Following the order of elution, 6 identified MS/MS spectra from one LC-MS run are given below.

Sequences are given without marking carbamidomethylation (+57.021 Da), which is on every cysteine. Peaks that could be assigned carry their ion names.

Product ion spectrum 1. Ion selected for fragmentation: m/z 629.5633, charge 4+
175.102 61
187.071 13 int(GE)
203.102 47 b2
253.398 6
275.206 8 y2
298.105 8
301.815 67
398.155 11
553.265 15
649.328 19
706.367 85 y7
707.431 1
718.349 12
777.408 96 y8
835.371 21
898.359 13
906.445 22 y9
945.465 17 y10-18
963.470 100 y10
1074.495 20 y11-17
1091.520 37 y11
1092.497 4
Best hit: TTPDHKPTASTTSVQGEAGSTGEKK (probable, 90%)
PTMs: none | Calculated mass: 2514.2198 Da | Precursor mass error: +1.7 ppm | Bonds covered: 7 of 24 | Protein's organism: Sordaria macrospora

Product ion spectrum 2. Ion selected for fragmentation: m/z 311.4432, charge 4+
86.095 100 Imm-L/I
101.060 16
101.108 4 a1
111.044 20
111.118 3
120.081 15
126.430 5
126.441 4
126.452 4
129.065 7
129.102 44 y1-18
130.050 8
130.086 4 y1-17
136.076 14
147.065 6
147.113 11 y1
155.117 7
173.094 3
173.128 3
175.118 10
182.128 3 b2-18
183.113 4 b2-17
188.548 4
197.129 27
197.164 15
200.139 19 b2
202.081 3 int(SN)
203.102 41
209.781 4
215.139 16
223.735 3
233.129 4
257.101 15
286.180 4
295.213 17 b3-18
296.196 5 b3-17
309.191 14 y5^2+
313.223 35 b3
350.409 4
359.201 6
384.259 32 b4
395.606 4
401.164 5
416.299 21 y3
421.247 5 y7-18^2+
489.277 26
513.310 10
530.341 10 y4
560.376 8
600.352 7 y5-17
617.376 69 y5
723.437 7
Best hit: KALAEISNLRK (secure, 99%)
PTMs: none | Calculated mass: 1241.7456 Da | Precursor mass error: -1.5 ppm | Bonds covered: 7 of 10 | Protein's organism: Sordaria macrospora

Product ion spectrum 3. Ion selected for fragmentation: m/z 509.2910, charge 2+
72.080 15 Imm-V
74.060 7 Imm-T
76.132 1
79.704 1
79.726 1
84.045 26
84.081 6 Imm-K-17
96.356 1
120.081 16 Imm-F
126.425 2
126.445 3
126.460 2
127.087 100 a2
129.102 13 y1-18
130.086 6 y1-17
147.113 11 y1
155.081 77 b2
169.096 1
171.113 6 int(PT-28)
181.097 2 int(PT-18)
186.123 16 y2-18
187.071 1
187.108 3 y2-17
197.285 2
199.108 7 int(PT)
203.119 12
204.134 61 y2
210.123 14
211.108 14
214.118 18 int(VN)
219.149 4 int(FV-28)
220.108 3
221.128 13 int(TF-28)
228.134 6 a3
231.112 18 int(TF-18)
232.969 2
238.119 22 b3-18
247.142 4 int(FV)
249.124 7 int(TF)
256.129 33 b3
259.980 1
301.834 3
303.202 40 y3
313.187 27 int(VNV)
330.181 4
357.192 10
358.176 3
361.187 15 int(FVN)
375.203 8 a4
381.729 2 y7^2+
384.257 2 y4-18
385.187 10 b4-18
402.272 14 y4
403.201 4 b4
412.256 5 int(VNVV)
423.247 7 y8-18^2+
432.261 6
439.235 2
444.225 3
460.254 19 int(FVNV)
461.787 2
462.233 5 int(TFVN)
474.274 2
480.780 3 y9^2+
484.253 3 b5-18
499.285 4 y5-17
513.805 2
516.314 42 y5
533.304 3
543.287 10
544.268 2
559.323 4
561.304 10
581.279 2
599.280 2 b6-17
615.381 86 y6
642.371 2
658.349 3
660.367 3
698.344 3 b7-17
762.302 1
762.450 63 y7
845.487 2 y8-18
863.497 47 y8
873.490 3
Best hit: GPTFVNVVGK (secure, 99%)
PTMs: none | Calculated mass: 1016.5655 Da | Precursor mass error: +1.9 ppm | Bonds covered: 9 of 9 | Protein's organism: Sordaria macrospora

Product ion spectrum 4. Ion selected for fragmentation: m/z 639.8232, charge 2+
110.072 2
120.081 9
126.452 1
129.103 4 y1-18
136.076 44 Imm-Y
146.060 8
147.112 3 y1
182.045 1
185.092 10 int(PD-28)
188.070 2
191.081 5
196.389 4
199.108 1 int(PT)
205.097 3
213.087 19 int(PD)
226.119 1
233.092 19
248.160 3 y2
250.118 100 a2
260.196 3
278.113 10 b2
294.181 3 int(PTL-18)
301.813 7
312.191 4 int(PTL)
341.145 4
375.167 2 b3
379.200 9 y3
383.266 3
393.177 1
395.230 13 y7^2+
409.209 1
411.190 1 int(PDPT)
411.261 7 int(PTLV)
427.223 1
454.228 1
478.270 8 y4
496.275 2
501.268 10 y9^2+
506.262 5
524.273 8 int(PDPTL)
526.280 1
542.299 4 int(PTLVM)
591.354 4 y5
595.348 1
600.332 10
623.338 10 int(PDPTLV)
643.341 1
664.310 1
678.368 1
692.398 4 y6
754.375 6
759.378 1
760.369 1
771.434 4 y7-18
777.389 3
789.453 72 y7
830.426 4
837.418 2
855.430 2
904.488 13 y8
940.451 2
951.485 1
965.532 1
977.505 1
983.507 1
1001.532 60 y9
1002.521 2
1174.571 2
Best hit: NYPDPTLVMTK (secure, 99%)
PTMs: none | Calculated mass: 1277.6326 Da | Precursor mass error: -0.6 ppm | Bonds covered: 9 of 10 | Protein's organism: Sordaria macrospora

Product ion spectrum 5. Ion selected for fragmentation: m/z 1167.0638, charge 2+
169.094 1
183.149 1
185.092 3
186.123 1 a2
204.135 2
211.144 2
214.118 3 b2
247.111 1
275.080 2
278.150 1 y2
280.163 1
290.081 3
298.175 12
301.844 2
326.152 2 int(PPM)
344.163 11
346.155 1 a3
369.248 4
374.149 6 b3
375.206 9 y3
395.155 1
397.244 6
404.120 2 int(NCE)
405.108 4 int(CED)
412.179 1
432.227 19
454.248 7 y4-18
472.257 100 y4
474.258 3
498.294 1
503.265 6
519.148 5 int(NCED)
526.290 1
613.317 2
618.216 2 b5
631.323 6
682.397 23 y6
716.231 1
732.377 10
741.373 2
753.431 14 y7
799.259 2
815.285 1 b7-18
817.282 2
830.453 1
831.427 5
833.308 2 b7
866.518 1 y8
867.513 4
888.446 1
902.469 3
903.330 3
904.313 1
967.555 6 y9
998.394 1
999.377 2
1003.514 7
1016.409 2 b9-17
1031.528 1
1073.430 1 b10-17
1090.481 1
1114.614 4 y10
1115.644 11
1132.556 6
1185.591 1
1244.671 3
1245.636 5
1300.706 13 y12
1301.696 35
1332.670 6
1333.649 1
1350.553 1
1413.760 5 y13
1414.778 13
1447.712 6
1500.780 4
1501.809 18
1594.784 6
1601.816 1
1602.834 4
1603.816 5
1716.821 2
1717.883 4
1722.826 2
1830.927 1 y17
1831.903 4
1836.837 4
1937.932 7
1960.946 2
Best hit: VNCEDNTSLGEFTLAPIPPMK (secure, 99%)
PTMs: only the fixed ones | Calculated mass: 2332.1079 Da | Precursor mass error: +2.2 ppm | Bonds covered: 15 of 20 | Protein's organism: Sordaria macrospora

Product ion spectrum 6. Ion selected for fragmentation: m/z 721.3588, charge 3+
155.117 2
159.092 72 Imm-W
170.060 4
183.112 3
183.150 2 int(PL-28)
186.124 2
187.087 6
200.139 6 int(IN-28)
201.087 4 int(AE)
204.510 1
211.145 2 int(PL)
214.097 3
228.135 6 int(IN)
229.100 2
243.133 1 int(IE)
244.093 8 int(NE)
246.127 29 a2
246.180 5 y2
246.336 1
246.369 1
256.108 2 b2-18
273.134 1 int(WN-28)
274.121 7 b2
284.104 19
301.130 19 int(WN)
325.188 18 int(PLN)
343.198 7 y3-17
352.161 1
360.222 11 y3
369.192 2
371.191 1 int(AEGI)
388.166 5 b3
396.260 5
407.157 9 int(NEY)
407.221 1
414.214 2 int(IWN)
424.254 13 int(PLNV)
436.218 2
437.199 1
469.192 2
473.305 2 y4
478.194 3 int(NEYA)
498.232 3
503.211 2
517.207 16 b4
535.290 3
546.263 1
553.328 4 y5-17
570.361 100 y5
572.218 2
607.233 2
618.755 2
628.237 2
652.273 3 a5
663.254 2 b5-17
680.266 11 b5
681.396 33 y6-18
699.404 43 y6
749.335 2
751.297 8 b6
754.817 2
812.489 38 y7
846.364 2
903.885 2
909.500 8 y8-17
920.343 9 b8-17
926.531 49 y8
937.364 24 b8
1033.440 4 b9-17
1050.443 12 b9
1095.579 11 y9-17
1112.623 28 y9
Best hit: CINEYAEGIWNIEPLNVK (secure, 99%)
PTMs: only the fixed ones | Calculated mass: 2161.0514 Da | Precursor mass error: +1.5 ppm | Bonds covered: 14 of 17 | Protein's organism: Sordaria macrospora

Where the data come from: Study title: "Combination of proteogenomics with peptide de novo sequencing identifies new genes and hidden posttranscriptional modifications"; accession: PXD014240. The sample was taken from Sordaria macrospora. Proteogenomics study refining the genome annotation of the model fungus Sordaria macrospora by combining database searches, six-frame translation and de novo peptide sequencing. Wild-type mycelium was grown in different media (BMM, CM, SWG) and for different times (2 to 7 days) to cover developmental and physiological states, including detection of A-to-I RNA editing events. Protease: trypsin.